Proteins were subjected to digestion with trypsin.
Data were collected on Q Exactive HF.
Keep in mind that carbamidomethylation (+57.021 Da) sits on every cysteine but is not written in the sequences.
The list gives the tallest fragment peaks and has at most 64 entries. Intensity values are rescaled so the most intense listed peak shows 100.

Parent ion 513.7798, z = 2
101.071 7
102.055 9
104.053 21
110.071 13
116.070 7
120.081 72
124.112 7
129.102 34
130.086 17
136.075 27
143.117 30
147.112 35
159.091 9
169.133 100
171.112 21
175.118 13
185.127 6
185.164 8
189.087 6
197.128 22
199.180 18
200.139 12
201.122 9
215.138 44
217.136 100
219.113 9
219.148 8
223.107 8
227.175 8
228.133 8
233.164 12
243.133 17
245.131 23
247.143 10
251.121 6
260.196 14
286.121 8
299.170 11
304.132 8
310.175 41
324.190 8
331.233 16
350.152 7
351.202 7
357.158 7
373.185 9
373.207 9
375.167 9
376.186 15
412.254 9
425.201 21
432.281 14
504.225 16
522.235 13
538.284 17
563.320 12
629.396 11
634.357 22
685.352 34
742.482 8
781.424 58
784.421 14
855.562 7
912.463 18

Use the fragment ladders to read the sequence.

Charge 2+ and m/z 513.7798 put the neutral mass of the precursor at 1025.545 Da.

With water plus a proton (19.018) as the starting point, the y ladder from the C-terminus reads:
y1 147.112: +128.094 = K
y2 310.175: +163.063 = Y
y3 425.201: +115.026 = D
y4 538.284: +113.083 = L/I
y5 685.352: +147.068 = F
y6 784.421: +99.069 = V
Between the last y ion and the whole peptide (MH+): 242.13 = a gap that fits E + L/I, or K + N (order open)

Putting the steps together: [gap 242.13]VFLDYK. This is not a full sequence. Any L could be I.

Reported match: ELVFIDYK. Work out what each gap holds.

242.13 = EL (calculated 242.127)
Its calculated mass is 1025.543 Da, and the precursor gives 1025.545.

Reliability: 0.98
Annotation: 102.055 -> a1 | 120.081 -> imm. F | 129.102 -> y1-H2O | 130.086 -> y1-NH3 | 136.075 -> imm. Y | 147.112 -> y1 | 215.138 -> a2 | 243.133 -> b2 | 310.175 -> y2 | 324.190 -> b3-H2O | 376.186 -> FID internal | 425.201 -> y3 | 538.284 -> y4 | 685.352 -> y5 | 784.421 -> y6
Looks chimeric with: IMFAMTAIK [z=2] - 245.131 -> b2 | 260.196 -> y2 | 331.233 -> y3 | 432.281 -> y4 | 563.320 -> y5 | 634.357 -> y6 | 781.424 -> y7 | 912.463 -> y8